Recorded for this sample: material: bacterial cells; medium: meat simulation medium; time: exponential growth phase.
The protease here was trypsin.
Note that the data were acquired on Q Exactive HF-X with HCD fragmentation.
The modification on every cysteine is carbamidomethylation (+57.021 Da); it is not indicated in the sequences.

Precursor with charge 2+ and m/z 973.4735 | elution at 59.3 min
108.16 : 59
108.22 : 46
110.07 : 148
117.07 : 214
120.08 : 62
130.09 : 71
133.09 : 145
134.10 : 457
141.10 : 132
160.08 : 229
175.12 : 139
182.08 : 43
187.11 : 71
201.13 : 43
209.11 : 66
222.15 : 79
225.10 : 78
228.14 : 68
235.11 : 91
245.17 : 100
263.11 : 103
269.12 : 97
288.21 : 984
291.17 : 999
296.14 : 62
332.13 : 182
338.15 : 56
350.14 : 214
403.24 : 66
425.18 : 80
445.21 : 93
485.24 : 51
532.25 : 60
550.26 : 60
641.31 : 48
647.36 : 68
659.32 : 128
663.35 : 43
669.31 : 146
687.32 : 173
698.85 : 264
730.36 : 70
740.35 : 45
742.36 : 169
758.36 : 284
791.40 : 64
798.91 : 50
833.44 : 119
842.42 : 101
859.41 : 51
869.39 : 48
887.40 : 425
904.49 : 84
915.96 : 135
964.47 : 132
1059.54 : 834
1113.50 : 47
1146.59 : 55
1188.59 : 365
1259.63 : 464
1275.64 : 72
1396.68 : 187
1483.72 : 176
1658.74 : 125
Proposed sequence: DFSLSHAEPEWMLDLR
Probability correct: 0.99
Modified residues: none
Explained intensity: 69%
Bonds covered: 13 of 15
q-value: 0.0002
Interpreted peaks: 110.07 -> H immonium, 120.08 -> F immonium, 175.12 -> y1, 201.13 -> internal-SL, 209.11 -> internal-HA, 225.10 -> internal-SH, 235.11 -> a2, 263.11 -> b2, 288.21 -> y2, 296.14 -> internal-SHA, 332.13 -> b3-H2O, 338.15 -> internal-HAE, 350.14 -> b3, 403.24 -> y3, 425.18 -> internal-SHAE, 445.21 -> b4-H2O, 532.25 -> b5-H2O, 550.26 -> b5, 647.36 -> y5, 659.32 -> a6, 669.31 -> b6-H2O, 687.32 -> b6, 698.85 -> y11++, 730.36 -> a7, 740.35 -> b7-H2O, 742.36 -> y12++, 758.36 -> b7, 798.91 -> y13++, 833.44 -> y6, 842.42 -> y14++, 859.41 -> a8, 869.39 -> b8-H2O, 887.40 -> b8, 915.96 -> y15++, 964.47 -> precursor-H2O++, 1059.54 -> y8, 1113.50 -> b10, 1188.59 -> y9, 1259.63 -> y10, 1396.68 -> y11, 1483.72 -> y12, 1658.74 -> b14